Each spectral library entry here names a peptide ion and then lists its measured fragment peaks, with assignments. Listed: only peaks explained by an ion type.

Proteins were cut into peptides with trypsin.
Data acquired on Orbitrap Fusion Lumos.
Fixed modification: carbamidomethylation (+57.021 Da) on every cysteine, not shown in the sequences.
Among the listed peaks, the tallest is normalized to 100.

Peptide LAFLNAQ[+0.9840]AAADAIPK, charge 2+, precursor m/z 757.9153
129.1018 <35> y1-H2O
147.1125 <24> y1
157.1332 <25> a2
185.1281 <60> b2
226.1550 <15> y2-H2O
244.1655 <100> y2
258.1084 <14> int AAD
329.1441 <21> int AAAD
332.1969 <58> b3
428.2858 <13> y4
885.4648 <27> y9
956.5009 <20> y10
1183.6373 <17> y12
Estimated confidence: 0.95

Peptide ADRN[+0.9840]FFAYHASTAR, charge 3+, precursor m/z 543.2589
136.0755 <39> immonium Y
175.1187 <16> y1
209.1032 <8> int HA
229.1290 <4> y2-NH3
273.1346 <3> int YH-CO
301.1295 <5> int YH
321.6697 <45> y6++
347.2036 <4> y3
403.2015 <5> y7++
434.2353 <42> y4
458.2025 <6> b4
481.2346 <4> y12+++
481.5704 <5> y12+++ 13C
487.2606 <4> y5-H2O
505.2727 <100> y5
562.2514 <8> b9++
577.2767 <3> y10-NH3++
605.2683 <10> b5
625.3069 <4> y6-NH3
642.3312 <42> y6
724.3401 <7> a6
752.3358 <18> b6
795.3769 <19> a7
805.3940 <12> y7
823.3724 <54> b7
876.4312 <7> y8
958.4409 <40> a8
986.4350 <70> b8
Estimated confidence: 0.95